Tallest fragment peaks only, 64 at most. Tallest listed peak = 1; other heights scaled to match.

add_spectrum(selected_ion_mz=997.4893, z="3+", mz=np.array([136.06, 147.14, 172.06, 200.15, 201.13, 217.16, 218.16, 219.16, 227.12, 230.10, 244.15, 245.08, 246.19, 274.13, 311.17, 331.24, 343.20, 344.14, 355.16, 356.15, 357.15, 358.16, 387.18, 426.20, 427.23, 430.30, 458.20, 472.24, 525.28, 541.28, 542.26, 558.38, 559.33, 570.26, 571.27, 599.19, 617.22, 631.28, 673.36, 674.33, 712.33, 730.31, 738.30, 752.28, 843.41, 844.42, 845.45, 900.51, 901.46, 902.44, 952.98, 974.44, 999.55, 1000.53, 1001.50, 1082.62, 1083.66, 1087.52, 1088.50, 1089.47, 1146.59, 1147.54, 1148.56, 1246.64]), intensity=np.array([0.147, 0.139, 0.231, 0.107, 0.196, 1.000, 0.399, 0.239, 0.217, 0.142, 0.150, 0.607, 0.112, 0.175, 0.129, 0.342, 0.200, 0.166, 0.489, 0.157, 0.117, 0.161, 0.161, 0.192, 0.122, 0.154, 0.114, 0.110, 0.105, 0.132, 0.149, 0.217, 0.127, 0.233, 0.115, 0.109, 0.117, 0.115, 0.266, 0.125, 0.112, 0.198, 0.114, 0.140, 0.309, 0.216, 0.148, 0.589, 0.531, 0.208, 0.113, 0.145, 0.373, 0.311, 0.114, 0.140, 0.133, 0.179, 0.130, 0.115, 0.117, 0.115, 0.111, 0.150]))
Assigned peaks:
m/z 147.14: y1
m/z 218.16: y2
m/z 331.24: y3
m/z 430.30: y4
m/z 558.38: y5
m/z 673.36: y6
m/z 843.41: y8
m/z 900.51: y9
m/z 999.55: y10
m/z 1146.59: y11
m/z 245.08: b2
m/z 358.16: b3
m/z 631.28: b6
m/z 974.44: b9
m/z 1087.52: b10
m/z 200.15: y2-H2O
m/z 201.13: y2-NH3
m/z 541.28: y5-NH3
m/z 227.12: b2-H2O
m/z 217.16: a2
m/z 136.06: imm Y
m/z 674.33: y6 iso1
m/z 844.42: y8 iso1
m/z 1088.50: b10 iso1
First choice: MILSGELDDLPEQAFYM(ox)VGGIDQVIAK plus a sodium ion in place of a proton (+21.982 Da), site not determined
Match confidence: 90%
Other contenders: n/a

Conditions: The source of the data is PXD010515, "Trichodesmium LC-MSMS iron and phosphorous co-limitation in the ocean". In terms of species, the sample is from Trichodesmium erythraeum IMS101. Experimental condition: strain: IMS101. The digest was prepared with trypsin. The peptides were measured on Orbitrap Fusion. Expect fragment mass errors of up to 0.5 m/z.